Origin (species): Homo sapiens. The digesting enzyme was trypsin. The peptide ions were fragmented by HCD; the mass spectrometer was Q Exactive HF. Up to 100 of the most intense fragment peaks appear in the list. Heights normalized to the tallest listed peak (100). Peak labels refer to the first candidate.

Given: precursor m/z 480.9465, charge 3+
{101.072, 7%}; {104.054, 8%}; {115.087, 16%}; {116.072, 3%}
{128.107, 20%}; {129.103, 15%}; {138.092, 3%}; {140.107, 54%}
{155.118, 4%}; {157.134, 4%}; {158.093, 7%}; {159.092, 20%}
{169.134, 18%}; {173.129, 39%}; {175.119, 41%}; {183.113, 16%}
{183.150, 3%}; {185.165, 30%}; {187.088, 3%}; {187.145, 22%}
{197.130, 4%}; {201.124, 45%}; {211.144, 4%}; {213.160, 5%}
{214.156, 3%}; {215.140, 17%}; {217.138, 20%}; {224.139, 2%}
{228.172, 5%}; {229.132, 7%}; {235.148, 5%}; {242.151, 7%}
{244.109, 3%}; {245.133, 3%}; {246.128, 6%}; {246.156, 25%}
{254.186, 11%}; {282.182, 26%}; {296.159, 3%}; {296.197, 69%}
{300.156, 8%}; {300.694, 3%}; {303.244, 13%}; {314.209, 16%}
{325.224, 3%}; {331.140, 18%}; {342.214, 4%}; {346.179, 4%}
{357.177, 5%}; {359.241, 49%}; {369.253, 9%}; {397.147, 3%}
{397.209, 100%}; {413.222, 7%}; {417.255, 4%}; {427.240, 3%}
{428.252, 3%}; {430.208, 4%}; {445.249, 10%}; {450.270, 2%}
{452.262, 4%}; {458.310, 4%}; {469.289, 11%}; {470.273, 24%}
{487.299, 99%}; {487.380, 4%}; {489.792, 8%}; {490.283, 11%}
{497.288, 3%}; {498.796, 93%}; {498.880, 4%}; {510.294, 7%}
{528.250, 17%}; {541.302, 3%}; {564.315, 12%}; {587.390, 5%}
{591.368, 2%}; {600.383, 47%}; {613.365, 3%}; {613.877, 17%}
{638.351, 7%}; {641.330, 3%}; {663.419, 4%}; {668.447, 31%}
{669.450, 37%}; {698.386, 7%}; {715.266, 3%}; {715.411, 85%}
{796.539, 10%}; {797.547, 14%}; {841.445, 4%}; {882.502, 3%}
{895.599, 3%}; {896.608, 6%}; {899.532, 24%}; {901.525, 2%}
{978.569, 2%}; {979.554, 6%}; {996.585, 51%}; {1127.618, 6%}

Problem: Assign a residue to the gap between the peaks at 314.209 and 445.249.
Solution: They sit 131.040 apart, and that matches methionine (M) (residue mass 131.040).

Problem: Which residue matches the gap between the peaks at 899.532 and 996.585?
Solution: The spacing of 97.053 matches proline (P), whose residue mass is 97.053.

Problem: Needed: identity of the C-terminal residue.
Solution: R (arginine).

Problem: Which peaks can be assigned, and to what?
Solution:
y1 +R 175.119
y2 +A 246.156
y3 +L 359.241
y4 +Q 487.299
y5 +I 600.383
y5^2+ 300.694
y6 +D 715.411
y7 +K[Propionyl] 899.532
y7^2+ 450.270
y8 +P 996.585
y8^2+ 498.796
y9 +M 1127.618
y9^2+ 564.315
b2 +VT 201.124
b3 +I 314.209
b4 +M 445.249
b7 +PK[Propionyl]D 841.445
y1-NH3 158.093
y2-NH3 229.132
y3-NH3 342.214
y4-H2O 469.289
y4-NH3 470.273
y6-NH3 698.386
y7-NH3 882.502
y8-H2O 978.569
y8-NH3 979.554
y8-H2O^2+ 489.792
y8-NH3^2+ 490.283
b2-H2O 183.113
b3-H2O 296.197
b4-H2O 427.240
a2 173.129
a4 417.255
int(TI-CO) 187.145
int(TI-H2O) 197.130
int(IQ-CO) 214.156
int(TI) 215.140
int(IM-CO) 217.138
int(IQ) 242.151
int(IM) 245.133
int(PK[Propionyl]-CO) 254.186
int(PK[Propionyl]) 282.182
int(K[Propionyl]D) 300.156
int(TIM) 346.179
int(DIQ) 357.177
int(PK[Propionyl]D) 397.209
int(MPK[Propionyl]) 413.222
int(PK[Propionyl]DI) 510.294
int(MPK[Propionyl]D) 528.250
int(K[Propionyl]DIQ) 541.302
int(PK[Propionyl]DIQ) 638.351
imm(Q) 101.072
imm(M) 104.054

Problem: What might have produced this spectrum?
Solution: VTIMPK[Propionyl]DIQLAR (0.90)

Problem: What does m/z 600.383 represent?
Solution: The ion y5 accounts for m/z 600.383: the last 5 residues (IQLAR), charge 1+.

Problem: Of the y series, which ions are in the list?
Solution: y1, y2, y3, y4, y5, y6, y7, y8 and y9.

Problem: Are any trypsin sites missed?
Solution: No site was missed.